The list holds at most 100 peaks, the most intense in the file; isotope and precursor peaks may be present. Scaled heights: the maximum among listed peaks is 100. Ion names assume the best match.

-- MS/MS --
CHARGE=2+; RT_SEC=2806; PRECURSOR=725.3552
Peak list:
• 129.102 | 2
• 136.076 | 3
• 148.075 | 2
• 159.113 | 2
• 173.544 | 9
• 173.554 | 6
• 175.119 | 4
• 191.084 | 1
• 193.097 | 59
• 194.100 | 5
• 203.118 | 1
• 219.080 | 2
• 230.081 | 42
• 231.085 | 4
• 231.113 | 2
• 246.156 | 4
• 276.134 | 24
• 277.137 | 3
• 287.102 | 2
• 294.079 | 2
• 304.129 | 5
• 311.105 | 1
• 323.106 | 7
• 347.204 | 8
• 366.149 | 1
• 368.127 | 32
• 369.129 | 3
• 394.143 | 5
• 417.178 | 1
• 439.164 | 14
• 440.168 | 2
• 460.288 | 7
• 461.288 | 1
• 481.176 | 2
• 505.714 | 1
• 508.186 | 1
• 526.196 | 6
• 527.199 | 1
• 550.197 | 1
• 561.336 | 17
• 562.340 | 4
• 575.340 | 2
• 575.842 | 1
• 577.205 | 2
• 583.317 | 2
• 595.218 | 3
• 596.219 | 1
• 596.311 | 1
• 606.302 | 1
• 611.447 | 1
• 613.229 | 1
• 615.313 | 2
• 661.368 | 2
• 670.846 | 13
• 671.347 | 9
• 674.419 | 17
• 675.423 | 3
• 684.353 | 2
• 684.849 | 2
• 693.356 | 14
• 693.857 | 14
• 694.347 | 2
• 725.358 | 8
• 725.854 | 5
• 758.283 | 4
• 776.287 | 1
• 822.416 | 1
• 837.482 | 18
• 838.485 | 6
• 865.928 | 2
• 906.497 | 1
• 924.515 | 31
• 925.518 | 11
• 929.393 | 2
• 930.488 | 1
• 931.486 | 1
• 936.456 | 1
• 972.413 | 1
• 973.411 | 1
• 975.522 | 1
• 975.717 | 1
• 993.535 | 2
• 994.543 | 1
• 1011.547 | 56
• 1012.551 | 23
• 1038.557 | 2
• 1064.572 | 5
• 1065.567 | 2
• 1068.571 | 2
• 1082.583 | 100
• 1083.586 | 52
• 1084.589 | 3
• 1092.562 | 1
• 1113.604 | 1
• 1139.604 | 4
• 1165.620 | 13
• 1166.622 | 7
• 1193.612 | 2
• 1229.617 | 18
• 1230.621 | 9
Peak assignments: 175.119 (y_1 +R) | 246.156 (y_2 +A) | 347.204 (y_3 +T) | 460.288 (y_4 +L) | 561.336 (y_5 +T) | 674.419 (y_6 +L) | 837.482 (y_7 +Y) | 924.515 (y_8 +S) | 1011.547 (y_9 +S) | 1082.583 (y_10 +A) | 1229.617 (y_11 +M(ox)) | 615.313 (y_11^2+) | 368.127 (b_2 +(cam)-YM(ox)) | 439.164 (b_3 +A) | 526.196 (b_4 +S) | 613.229 (b_5 +S) | 776.287 (b_6 +Y) | 906.497 (y_8-H2O) | 993.535 (y_9-H2O) | 1064.572 (y_10-H2O) | 1165.620 (y_11-CH4SO) | 583.317 (y_11-CH4SO^2+) | 606.302 (y_11-H2O^2+) | 304.129 (b_2-CH4SO) | 508.186 (b_4-H2O) | 595.218 (b_5-H2O) | 758.283 (b_6-H2O) | 972.413 (b_8-H2O) | 193.097 (a_1) | 693.356 (parent-CH4SO^2+) | 725.358 (parent^2+) | 191.084 (int(M(ox)A-CO)) | 219.080 (int(M(ox)A)) | 136.076 (imm. Y) | 194.100 (a_1 13C) | 369.129 (b_2 13C) | 440.168 (b_3 13C) | 461.288 (y_4 13C) | 527.199 (b_4 13C) | 562.340 (y_5 13C) | 596.219 (b_5-H2O 13C) | 675.423 (y_6 13C) | 693.857 (parent-CH4SO^2+ 13C) | 725.854 (parent^2+ 13C) | 838.485 (y_7 13C) | 925.518 (y_8 13C) | 973.411 (b_8-H2O 13C) | 994.543 (y_9-H2O 13C) | 1012.551 (y_9 13C) | 1065.567 (y_10-H2O 13C) | 1083.586 (y_10 13C) | 1084.589 (y_10 13C2) | 1166.622 (y_11-CH4SO 13C) | 1230.621 (y_11 13C)
Best hit: (cam)-YM(ox)ASSYLTLTAR, 85%
PTMs: carbamidomethylation on the N-terminus and oxidation on M2
Elemental formula: C63H100N16O21S
Calculated mass: 1448.6970 Da
Neutral mass: 1448.696 Da

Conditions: Organism of origin: Mus musculus. Digestion protease: trypsin. Note that the data were acquired on Orbitrap Fusion Lumos with HCD fragmentation.